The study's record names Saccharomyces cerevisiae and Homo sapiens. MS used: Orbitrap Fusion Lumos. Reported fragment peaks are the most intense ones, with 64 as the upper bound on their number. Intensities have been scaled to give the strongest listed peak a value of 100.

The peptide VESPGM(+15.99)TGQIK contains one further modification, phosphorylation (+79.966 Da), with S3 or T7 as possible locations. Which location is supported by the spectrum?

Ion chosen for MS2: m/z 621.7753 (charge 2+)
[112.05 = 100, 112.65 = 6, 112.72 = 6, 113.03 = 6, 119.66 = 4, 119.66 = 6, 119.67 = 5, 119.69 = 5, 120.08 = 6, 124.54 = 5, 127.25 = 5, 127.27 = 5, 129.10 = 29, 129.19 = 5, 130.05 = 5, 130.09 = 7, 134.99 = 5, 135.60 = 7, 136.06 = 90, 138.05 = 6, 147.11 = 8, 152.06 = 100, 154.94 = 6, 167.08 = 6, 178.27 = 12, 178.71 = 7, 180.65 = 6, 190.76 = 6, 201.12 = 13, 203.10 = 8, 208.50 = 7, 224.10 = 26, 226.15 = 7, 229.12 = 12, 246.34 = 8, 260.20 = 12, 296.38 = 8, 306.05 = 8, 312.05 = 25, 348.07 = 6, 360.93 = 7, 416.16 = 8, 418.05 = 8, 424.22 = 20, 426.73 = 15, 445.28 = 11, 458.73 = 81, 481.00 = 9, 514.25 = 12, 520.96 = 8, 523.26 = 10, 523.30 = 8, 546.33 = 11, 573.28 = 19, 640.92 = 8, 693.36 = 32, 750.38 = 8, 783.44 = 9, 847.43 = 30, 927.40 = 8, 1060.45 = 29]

It is S3, and not T7, that fits y8^2 at 424.22, y6 at 693.36 and y8 at 847.43. The location is S3: VES(+79.97)PGM(+15.99)TGQIK.

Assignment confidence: 0.99
Fragment ions:
129.10 → y1-18
130.09 → y1-17
147.11 → y1
201.12 → a2
229.12 → b2
260.20 → y2
424.22 → y8^2
445.28 → y4
458.73 → y9-98^2
523.26 → y10-98^2
546.33 → y5
693.36 → y6
750.38 → y7
783.44 → y8-64
847.43 → y8